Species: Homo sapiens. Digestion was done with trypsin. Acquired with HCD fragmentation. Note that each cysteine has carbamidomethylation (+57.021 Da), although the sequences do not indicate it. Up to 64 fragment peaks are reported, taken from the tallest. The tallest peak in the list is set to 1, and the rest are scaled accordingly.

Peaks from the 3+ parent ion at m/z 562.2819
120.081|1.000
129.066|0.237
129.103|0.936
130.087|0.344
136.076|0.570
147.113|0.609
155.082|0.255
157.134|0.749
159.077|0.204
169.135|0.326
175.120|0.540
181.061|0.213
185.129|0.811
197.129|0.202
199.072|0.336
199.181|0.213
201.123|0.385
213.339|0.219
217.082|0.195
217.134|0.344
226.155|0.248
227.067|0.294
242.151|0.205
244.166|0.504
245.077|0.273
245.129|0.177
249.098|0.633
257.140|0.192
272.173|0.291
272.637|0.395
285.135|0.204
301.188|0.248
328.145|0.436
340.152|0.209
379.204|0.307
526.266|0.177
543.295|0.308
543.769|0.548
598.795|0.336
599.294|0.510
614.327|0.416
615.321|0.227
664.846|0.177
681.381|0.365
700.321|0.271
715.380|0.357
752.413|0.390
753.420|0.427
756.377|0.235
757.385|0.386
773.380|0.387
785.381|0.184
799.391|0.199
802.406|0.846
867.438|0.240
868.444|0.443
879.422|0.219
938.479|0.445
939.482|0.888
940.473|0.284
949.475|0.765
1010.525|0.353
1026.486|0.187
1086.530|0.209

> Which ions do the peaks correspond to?
y1+ +K = 147.11 | y2+ +P = 244.17 | y3+ +G = 301.19 | y5+ +NQ = 543.30 | y6+ +A = 614.33 | y7+ +T = 715.38 | y8+ +S = 802.41 | y9+ +F = 949.48 | y10+ +H = 1086.53 | y10++ = 543.77 | b2+ +ED = 245.08 | y1-H2O+ = 129.10 | y1-NH3+ = 130.09 | y2-H2O+ = 226.16 | y5-NH3+ = 526.27 | y8-NH3+ = 785.38 | y11-H2O++ = 598.80 | b2-H2O+ = 227.07 | b3-H2O+ = 340.15 | a2+ = 217.08 | F immonium = 120.08

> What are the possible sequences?
EDLLQHFSTANQGPK
P(correct): 99%
Alternatives: none found

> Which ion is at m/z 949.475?
The peak at m/z 949.475 is y9+: the last 9 residues (FSTANQGPK), charge 1+.

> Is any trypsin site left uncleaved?
No site was missed.

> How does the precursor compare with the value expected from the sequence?
Calculated m/z 562.2812 implies an error of +1.3 ppm.

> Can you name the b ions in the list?
b2.